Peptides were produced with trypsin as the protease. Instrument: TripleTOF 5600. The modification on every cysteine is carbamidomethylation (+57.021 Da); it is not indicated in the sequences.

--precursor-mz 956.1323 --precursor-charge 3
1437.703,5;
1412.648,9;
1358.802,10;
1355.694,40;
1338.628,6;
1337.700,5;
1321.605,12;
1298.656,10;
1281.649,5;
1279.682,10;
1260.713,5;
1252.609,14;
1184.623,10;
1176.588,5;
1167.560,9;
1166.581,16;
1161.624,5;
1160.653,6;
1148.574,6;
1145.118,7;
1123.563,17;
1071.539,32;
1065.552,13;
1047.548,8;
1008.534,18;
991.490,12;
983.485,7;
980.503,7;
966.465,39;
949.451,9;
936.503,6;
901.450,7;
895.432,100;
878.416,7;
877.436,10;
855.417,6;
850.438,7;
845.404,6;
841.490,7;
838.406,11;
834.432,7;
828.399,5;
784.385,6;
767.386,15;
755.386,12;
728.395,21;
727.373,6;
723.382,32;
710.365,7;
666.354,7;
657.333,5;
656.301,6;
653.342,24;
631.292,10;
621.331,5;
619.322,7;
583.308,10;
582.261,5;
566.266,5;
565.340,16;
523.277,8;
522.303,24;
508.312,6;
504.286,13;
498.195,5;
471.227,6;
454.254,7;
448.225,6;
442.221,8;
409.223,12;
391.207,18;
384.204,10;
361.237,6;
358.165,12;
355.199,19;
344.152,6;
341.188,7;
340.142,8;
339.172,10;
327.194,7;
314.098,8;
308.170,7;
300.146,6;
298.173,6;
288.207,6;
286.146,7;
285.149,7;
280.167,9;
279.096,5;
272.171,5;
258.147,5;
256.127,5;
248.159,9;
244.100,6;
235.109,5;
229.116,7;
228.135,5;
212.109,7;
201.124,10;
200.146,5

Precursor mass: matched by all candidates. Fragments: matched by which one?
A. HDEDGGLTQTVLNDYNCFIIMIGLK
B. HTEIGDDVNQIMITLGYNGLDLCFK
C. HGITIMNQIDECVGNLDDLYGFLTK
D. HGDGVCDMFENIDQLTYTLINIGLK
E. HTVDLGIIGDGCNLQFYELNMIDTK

C, namely HGITIMNQIDECVGNLDDLYGFLTK. Matched b and y ions per candidate: 0 for A, 2 for B, 22 for C, 0 for D and 3 for E.

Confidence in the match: 0.99
Assignments: 201.124 (int(ID-CO)) | 228.135 (int(NL)) | 229.116 (int(ID)) | 248.159 (y2) | 308.170 (b3) | 361.237 (y3) | 384.204 (b7^2) | 391.207 (b4-H2O) | 409.223 (b4) | 448.225 (b8^2) | 504.286 (b5-H2O) | 508.312 (y4) | 522.303 (b5) | 565.340 (y5) | 653.342 (b6) | 728.395 (y6) | 767.386 (b7) | 841.490 (y7) | 877.436 (b8-H2O) | 878.416 (b8-NH3) | 895.432 (b8) | 991.490 (b9-NH3) | 1008.534 (b9) | 1071.539 (y9) | 1123.563 (b10) | 1184.623 (y10) | 1252.609 (b11) | 1281.649 (y11-NH3) | 1298.656 (y11) | 1337.700 (y12-H2O) | 1355.694 (y12) | 1412.648 (b12) | 1437.703 (y13-NH3)